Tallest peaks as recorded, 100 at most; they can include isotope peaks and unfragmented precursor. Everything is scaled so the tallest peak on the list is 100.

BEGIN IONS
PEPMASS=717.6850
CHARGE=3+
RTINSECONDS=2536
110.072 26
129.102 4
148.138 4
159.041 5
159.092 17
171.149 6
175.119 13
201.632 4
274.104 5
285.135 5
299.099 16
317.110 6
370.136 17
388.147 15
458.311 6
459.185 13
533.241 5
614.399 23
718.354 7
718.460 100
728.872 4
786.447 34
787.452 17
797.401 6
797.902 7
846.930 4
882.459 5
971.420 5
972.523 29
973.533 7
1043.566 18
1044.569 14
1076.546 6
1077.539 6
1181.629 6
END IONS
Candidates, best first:
  (+43.01)-DGTAAVHFEHAWGDGVAVLR	0.90
Formula: C95H139N29O29
Calculated monoisotopic mass: 2150.0293 Da
Precursor error: +1.8 ppm
Cleavages seen: 13 of 19
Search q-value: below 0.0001
Protein match: Carnitine O-palmitoyltransferase 2, mitochondrial (Cpt2, P52825)
Position in protein: 363-382
Measured neutral mass: 2150.033 Da
Assigned peaks: 786.447 (y8); 972.523 (y9); 110.072 (immonium H); 614.399 (y6); 1043.566 (y10); 159.092 (immonium W); 787.452 (y8 13C); 370.136 (b4-H2O); 299.099 (b3-H2O); 388.147 (b4); 1044.569 (y10 13C); 459.185 (b5); 175.119 (y1); 797.902 (y14 2+ 13C); 973.533 (y9 13C); 797.401 (y14 2+); 458.311 (y4); 317.110 (b3); 285.135 (HF internal); 882.459 (y16 2+); 159.041 (b1); 971.420 (b9); 728.872 (y13 2+); 846.930 (y15 2+)

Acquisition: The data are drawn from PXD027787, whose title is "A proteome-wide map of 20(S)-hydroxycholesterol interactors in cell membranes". Organism(s): Mus musculus. Recorded for this sample: strain: NIH3T3; material: cell lysate; extract: biotinylated 20(S)-hydroxycholesterol probe pulldown. Digestion enzyme: trypsin. The fragments were produced by HCD.